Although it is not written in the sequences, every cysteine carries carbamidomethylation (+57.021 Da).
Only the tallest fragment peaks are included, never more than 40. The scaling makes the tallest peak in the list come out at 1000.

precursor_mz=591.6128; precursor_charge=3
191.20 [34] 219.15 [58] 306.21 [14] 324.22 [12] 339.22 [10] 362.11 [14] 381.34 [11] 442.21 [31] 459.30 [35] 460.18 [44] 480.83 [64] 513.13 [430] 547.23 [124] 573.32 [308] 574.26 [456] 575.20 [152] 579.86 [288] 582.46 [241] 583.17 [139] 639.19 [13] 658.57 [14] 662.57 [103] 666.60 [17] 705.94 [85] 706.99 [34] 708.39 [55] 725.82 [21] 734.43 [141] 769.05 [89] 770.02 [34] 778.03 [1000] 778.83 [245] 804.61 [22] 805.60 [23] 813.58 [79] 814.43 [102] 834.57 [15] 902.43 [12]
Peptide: FASGSYLSPSSHGYGQK
How sure: 0.90
Modified residues: none; Elemental formula: C79H113N21O26; Monoisotopic mass: 1771.8166 Da; Matched intensity: 46%; Observed mass: 1771.817 Da; Residues the ladder does not order: F1-A2, Y6-S8, P9-K17
Assigned peaks:
- a2, 191.20
- b2, 219.15
- y12(3+), 442.21
- y9(2+), 480.83
- y15-H2O(3+), 513.13
- y12(2+), 662.57
- y13(2+), 705.94
- b7-H2O, 708.39
- y14(2+), 734.43
- y15-H2O(2+), 769.05
- y15(2+), 778.03

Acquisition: Taxon: Arabidopsis thaliana. Digestion was done with trypsin. Measurements were performed with LTQ Orbitrap Velos as the instrument. Fragments were measured at unit resolution, so match them within 0.5 m/z.